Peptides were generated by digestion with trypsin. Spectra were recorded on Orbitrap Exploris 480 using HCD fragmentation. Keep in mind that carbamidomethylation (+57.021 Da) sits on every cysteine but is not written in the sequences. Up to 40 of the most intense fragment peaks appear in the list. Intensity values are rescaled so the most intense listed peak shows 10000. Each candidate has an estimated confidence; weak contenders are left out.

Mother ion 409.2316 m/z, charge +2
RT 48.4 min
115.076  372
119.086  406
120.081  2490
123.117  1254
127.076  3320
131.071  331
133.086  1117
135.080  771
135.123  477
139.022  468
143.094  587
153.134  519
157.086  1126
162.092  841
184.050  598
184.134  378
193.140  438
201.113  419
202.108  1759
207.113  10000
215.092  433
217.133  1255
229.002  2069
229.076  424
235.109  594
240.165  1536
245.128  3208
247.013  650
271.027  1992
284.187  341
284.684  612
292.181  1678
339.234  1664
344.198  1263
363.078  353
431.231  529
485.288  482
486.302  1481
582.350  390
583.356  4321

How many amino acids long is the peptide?
7 residues.

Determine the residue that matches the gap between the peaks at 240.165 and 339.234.
Spacing 99.069 -> valine (V), residue mass 99.068.

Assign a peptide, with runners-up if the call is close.
SFPFVSK[+6.0201], probability 99%

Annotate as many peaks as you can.
m/z 153.134: y1
m/z 240.165: y2
m/z 339.234: y3
m/z 486.302: y4
m/z 583.356: y5
m/z 292.181: y5^2
m/z 235.109: b2
m/z 135.123: y1-H2O
m/z 207.113: a2
m/z 217.133: internal FP-CO
m/z 245.128: internal FP
m/z 344.198: internal PFV
m/z 431.231: internal PFVS
m/z 120.081: imm. F

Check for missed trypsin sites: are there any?
Zero missed sites.

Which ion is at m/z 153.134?
m/z 153.134 represents y1, namely the last residue (K), charge 1+.

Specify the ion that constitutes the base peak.
m/z 207.113 represents a2, namely the first 2 residues (SF), charge 1+, minus CO.